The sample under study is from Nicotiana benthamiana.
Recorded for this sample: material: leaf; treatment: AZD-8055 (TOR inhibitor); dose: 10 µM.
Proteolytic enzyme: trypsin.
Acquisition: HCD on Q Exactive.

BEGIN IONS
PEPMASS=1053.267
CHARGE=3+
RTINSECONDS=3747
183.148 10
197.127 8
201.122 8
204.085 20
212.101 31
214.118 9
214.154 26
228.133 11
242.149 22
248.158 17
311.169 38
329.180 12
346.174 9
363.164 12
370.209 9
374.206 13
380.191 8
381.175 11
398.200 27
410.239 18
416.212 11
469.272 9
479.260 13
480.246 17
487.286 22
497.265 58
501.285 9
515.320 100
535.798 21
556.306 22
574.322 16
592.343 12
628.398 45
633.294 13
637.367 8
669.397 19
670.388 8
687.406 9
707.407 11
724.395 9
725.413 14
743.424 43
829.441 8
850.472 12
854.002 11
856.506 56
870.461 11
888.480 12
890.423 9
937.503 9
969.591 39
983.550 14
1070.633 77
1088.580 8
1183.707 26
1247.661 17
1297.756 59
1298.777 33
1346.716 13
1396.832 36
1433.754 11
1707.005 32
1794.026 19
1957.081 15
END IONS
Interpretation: QISSVPIYLSIYSPNVVNLTLIDLPGLTK
Probability: 0.99
Mods: none | Share of listed intensity explained: 76% | Bonds covered: 19 of 28 | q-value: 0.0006 | Measured neutral mass: 3156.779 Da | Stretches of unproven order: Q1-I2, V5-I7, L9-S10, P14-V16, P25-L27, T28-K29
Matched peaks: {"197.127": "internal-VP", "201.122": "y4-NH3 2+", "212.101": "internal-PN", "214.118": "internal-NV", "214.154": "a2", "228.133": "internal-NL", "242.149": "b2", "248.158": "y2", "311.169": "b3-H2O", "329.180": "b3", "374.206": "internal-PIY", "398.200": "b4-H2O", "410.239": "internal-PNVV", "416.212": "b4", "487.286": "internal-PIYL", "497.265": "b5-H2O", "515.320": "y5", "574.322": "internal-PIYLS", "628.398": "y6", "637.367": "internal-PNVVNL", "687.406": "internal-PIYLSI", "707.407": "b7-H2O", "725.413": "b7", "743.424": "y7", "854.002": "y16 2+", "856.506": "y8", "870.461": "b8-H2O", "888.480": "b8", "969.591": "y9", "983.550": "b9-H2O", "1070.633": "y10", "1088.580": "b10", "1183.707": "y11", "1297.756": "y12", "1346.716": "b12-H2O", "1396.832": "y13", "1433.754": "b13-H2O", "1707.005": "y16", "1794.026": "y17", "1957.081": "y18"}